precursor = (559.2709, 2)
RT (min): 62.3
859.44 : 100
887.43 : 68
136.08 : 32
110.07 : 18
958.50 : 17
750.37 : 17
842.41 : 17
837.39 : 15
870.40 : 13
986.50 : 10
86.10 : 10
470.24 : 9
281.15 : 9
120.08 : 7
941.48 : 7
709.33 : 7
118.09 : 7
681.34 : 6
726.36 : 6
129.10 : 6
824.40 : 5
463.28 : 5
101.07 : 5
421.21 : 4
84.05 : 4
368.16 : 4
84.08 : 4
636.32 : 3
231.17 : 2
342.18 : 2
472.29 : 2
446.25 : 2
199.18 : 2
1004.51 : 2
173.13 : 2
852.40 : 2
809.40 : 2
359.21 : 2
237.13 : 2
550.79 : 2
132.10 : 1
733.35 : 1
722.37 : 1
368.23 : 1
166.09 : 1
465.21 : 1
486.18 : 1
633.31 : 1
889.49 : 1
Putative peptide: TEHPPFQYV (very strong, 99%)
Mods: none | Calculated monoisotopic mass: 1116.5240 Da | Intensity explained: 29% | Backbone bonds with an ion: 5 of 8 | From protein: Upstream-binding protein 1 (UBP1, Q9NZI7) | Location: 59-67 | Protein's organism: Homo sapiens | Residues the ladder does not order: T1-H3, P5-F6
Fragment assignments:
859.44 : 100 ?
887.43 : 68 ?
136.08 : 32 imm(Y)
110.07 : 18 imm(H)
958.50 : 17 ?
750.37 : 17 ?
842.41 : 17 ?
837.39 : 15 b7
870.40 : 13 ?
986.50 : 10 ?
86.10 : 10 ?
470.24 : 9 PPFQ internal
281.15 : 9 y2
120.08 : 7 imm(F)
941.48 : 7 ?
709.33 : 7 b6
118.09 : 7 y1
681.34 : 6 a6
726.36 : 6 ?
129.10 : 6 ?
824.40 : 5 ?
463.28 : 5 ?
101.07 : 5 imm(Q)
421.21 : 4 ?
84.05 : 4 imm(E-H2O)
368.16 : 4 b3
84.08 : 4 ?
636.32 : 3 ?
231.17 : 2 ?
342.18 : 2 PPF internal
472.29 : 2 ?
446.25 : 2 ?
199.18 : 2 ?
1004.51 : 2 ?
173.13 : 2 ?
852.40 : 2 ?
809.40 : 2 a7
359.21 : 2 ?
237.13 : 2 ?
550.79 : 2 ?
132.10 : 1 ?
733.35 : 1 y6-NH3
722.37 : 1 ?
368.23 : 1 ?
166.09 : 1 ?
465.21 : 1 b4
486.18 : 1 ?
633.31 : 1 PPFQY internal
889.49 : 1 ?

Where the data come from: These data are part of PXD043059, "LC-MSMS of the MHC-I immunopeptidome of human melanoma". This one is from Homo sapiens. Recorded for this sample: extract: MHC class I immunoprecipitated peptides. No protease was used to prepare these peptides. The peptides were measured on orbitrap.